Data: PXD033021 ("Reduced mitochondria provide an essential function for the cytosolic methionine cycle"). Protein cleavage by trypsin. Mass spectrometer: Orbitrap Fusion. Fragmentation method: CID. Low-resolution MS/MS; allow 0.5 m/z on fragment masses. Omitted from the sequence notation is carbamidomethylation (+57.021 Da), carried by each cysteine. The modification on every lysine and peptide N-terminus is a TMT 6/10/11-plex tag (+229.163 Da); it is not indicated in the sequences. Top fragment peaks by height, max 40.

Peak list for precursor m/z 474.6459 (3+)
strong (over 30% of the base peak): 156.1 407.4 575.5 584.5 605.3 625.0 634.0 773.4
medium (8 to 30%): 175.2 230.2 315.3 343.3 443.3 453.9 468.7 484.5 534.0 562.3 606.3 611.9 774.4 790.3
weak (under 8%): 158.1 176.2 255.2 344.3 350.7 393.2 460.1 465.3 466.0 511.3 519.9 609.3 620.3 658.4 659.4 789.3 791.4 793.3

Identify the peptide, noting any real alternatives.
KLLPGVTVH, very high

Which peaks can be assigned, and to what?
156.1 y1; 255.2 y2; 407.4 b3^2; 468.7 precursor-H2O^3; 484.5 b5^2; 534.0 b6^2; 575.5 b7-H2O^2; 584.5 b7^2; 609.3 y6; 625.0 b8-H2O^2; 634.0 b8^2

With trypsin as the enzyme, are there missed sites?
1 missed, following K1.